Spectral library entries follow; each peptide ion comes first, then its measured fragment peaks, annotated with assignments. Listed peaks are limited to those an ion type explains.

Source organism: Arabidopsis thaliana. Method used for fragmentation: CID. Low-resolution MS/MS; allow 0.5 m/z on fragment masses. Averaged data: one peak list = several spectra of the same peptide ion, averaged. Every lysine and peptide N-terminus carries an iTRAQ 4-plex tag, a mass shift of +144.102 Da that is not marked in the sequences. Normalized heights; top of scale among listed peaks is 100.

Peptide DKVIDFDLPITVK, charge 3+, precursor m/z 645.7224
(291.3, 13.3) "y1"
(351.4, 36.6) "y5^2"
(390.4, 11.4) "y2"
(430.4, 42.2) "b5^2"
(491.3, 37.5) "y3"
(613.5, 5.7) "b3-H2O"
(666.6, 27.6) "b9^2"
(701.5, 100.0) "y5"
(723.1, 26.6) "b10^2"
(838.8, 9.8) "y12^2"
(859.6, 5.2) "b5"
(860.7, 3.3) "b5 M+1"
(929.6, 3.3) "y7"
(1076.6, 8.9) "y8"
(1121.6, 8.5) "b7"
(1234.7, 27.1) "b8"
(1235.7, 13.1) "b8 M+1"
Probability: 99%

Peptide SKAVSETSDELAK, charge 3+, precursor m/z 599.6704
(291.3, 15.7) "y1"
(362.3, 38.2) "y2"
(445.9, 32.5) "b6^2"
(475.4, 27.2) "y3"
(487.4, 12.7) "b2-NH3 or b7-H2O^2"
(496.4, 38.6) "b7^2"
(530.9, 23.5) "b8-H2O^2"
(586.5, 13.2) "y4-H2O"
(604.4, 4.1) "y4"
(653.1, 10.7) "b10-H2O^2"
(662.0, 100.0) "b10^2"
(674.5, 9.9) "b4"
(709.6, 7.6) "b11-H2O^2"
(718.6, 53.1) "b11^2"
(719.5, 24.0) "y5"
(720.5, 7.1) "y5 M+1"
(783.7, 3.0) "y12^2"
(806.5, 17.5) "y6"
(807.5, 6.2) "y6 M+1"
(890.5, 6.5) "b6"
(907.5, 9.9) "y7"
(1123.6, 4.6) "y9"
Probability: 99%